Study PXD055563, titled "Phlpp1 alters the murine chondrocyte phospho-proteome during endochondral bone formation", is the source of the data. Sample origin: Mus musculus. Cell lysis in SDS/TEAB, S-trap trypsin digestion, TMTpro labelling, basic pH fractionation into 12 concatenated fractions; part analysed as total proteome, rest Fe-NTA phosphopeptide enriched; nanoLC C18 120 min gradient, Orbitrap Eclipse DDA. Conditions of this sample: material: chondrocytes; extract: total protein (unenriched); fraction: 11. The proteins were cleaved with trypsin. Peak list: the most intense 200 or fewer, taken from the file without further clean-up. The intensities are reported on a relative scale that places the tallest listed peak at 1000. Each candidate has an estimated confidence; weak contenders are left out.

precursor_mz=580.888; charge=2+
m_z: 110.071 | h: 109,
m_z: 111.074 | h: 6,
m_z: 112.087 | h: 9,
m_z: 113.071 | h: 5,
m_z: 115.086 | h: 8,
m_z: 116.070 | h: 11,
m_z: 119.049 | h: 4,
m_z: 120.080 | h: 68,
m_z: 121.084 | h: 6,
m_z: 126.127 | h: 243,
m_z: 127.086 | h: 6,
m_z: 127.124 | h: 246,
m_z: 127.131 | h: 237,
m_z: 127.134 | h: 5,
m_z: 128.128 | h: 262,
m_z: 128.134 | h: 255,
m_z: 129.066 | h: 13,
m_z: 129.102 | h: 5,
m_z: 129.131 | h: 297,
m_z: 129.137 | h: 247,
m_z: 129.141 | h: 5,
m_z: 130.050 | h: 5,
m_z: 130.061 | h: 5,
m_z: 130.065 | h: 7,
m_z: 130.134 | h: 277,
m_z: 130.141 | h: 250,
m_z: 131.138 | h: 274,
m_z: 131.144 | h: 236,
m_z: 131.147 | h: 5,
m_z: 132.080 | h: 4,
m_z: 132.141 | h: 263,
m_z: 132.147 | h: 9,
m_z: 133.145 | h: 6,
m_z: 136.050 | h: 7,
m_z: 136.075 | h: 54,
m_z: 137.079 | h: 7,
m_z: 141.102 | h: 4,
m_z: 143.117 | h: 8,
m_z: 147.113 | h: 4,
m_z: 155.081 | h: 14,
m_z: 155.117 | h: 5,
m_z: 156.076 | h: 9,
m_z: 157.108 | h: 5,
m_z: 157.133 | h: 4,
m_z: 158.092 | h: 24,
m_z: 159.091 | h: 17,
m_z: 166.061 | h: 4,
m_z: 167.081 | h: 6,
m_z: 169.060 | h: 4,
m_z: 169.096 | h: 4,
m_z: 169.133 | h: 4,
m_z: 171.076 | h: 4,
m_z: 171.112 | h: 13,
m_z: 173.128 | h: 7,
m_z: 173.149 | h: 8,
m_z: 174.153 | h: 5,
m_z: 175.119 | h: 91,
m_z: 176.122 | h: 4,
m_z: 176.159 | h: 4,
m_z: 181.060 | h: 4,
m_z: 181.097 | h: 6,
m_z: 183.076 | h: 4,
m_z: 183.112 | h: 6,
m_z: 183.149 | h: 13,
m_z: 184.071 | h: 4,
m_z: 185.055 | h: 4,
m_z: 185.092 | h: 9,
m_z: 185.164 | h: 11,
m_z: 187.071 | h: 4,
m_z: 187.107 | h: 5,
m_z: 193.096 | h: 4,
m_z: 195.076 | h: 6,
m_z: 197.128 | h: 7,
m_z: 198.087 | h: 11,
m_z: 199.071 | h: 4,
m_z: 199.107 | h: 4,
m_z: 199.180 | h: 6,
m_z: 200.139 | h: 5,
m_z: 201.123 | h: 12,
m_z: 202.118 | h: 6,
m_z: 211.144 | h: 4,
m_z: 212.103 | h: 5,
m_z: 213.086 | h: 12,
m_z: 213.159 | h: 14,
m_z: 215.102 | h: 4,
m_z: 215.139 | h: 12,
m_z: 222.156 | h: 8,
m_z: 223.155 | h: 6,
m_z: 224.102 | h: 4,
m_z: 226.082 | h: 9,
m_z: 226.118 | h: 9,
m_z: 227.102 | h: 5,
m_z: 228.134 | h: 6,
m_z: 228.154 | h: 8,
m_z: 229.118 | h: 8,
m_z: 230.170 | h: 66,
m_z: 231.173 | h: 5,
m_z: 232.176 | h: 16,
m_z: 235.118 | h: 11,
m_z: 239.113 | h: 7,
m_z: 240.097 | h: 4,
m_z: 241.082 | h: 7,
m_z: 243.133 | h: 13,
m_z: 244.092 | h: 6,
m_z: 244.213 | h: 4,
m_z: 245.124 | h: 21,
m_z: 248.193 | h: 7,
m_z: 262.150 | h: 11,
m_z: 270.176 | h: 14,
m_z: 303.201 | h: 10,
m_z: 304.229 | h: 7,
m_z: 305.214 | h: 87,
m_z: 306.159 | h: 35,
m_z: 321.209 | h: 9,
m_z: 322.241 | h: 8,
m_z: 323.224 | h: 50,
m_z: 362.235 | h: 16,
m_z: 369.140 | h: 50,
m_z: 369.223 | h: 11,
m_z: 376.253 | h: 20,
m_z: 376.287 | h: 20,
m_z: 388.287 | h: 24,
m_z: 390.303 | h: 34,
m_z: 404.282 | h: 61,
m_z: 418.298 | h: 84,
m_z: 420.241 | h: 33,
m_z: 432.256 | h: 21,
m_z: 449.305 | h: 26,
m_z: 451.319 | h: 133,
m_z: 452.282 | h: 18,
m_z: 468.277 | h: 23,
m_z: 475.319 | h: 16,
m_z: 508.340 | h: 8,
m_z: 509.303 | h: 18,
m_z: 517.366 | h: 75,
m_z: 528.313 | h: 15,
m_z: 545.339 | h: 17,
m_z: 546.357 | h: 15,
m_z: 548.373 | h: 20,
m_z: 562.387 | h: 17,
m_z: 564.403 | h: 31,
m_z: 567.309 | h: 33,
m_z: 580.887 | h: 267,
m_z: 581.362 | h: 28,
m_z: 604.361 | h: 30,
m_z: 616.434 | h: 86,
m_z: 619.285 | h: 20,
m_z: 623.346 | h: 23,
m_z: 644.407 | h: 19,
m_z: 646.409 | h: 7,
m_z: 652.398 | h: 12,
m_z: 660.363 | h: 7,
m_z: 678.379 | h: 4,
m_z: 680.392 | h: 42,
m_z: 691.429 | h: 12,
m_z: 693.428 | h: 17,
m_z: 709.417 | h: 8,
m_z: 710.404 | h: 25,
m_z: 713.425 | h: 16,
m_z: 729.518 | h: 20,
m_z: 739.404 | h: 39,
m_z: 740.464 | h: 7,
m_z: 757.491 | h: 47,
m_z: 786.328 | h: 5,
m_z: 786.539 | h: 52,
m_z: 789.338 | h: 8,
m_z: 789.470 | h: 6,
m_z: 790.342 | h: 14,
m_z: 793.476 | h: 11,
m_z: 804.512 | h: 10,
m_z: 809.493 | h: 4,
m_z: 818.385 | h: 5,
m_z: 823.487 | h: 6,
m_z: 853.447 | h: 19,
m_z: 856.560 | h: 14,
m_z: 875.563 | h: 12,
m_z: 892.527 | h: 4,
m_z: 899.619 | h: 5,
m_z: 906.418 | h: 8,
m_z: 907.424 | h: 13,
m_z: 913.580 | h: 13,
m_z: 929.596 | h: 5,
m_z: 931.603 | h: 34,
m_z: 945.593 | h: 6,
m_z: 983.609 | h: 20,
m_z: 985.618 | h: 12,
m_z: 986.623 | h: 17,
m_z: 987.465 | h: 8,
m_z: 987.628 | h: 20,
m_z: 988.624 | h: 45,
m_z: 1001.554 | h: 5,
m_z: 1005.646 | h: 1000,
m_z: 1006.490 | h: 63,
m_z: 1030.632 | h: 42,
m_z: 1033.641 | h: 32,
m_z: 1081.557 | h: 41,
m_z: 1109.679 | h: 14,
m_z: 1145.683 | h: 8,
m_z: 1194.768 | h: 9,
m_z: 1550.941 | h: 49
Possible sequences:
- [TMTpro]-VLVIGLSR [high]
Modifications: a TMTpro tag on the N-terminus
Formula: C47[13C]7H98N12[15N]2O13
Theoretical neutral mass: 1159.7613 Da
Share of listed intensity explained: 54%
Backbone bonds with an ion: 7 of 7
What each peak is: y1 (175.119), y2 (262.150), y4 (432.256), y5 (545.339), y6 (644.407), y7 (757.491), b1 (404.282), b2 (517.366), b3 (616.434), b4 (729.518), b5 (786.539), b6 (899.619), y1-H2O (157.108), y1-NH3 (158.092), y2-NH3 (245.124), y5-NH3 (528.313), y7-NH3 (740.464), a1 (376.287), p 2+ (580.887), immonium R-NH3 (112.087), whole tag (305.214), tag reporter (126.127), tag reporter (127.124), tag reporter (127.131), tag reporter (127.134), tag reporter (128.128), tag reporter (128.134), tag reporter (129.131), tag reporter (129.137), tag reporter (129.141), tag reporter (130.134), tag reporter (130.141), tag reporter (131.138), tag reporter (131.144), tag reporter (131.147), tag reporter (132.141), tag reporter (132.147), tag reporter (133.145), y1 isotope (176.122)